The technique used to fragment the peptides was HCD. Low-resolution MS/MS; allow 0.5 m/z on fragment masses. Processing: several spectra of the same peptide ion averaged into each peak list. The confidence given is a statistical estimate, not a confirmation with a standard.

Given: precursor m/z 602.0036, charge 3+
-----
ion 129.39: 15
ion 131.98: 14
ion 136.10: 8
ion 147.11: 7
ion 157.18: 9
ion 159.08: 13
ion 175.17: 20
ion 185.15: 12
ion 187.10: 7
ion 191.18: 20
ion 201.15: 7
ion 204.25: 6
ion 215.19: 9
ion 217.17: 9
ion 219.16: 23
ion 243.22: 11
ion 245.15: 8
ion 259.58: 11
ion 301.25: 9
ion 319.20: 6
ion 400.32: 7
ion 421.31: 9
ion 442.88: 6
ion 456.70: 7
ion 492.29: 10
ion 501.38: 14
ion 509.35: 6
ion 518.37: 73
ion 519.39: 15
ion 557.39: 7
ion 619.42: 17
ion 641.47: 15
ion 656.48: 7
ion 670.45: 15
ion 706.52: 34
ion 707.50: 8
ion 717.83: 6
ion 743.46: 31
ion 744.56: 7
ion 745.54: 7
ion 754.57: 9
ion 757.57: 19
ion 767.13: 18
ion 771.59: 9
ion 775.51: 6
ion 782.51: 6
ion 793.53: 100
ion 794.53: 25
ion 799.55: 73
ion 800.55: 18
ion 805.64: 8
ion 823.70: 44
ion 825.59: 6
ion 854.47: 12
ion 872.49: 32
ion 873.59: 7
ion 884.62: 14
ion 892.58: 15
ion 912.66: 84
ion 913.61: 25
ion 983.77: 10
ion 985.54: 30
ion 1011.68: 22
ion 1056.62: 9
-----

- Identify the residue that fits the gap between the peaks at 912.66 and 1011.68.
  The residue mass of valine (V) is 99.07, which matches the gap of 99.02.

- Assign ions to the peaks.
  y7 793.53 | b8 912.66 | b7 799.55 | y4 518.37 | y14 2+ 823.70 | y6 706.52 | y7 13C 794.53 | b8 13C 913.61 | b9 1011.68 | y1 175.17 | y13 2+ 767.13 | b7 13C 800.55 | y5 619.42 | y8 892.58 | y4 13C 519.39 | b6 670.45 | y4-NH3 501.38 | b2 159.08 | y3 421.31 | y1-H2O 157.18 | y6 13C 707.50 | b5 557.39 | b7 2+ 400.32 | b4 2+ 201.15 | b8 2+ 456.70 | b7-NH3 782.51 | y7-H2O 775.51

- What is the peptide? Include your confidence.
  * SAIERLELVSSTPFVR: 99%

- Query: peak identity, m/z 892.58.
  The ion y8 gives the peak at m/z 892.58; it corresponds to the last 8 residues (VSSTPFVR), charge 1+.

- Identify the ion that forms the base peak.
  m/z 793.53 is identified as y7, representing the last 7 residues (SSTPFVR), charge 1+.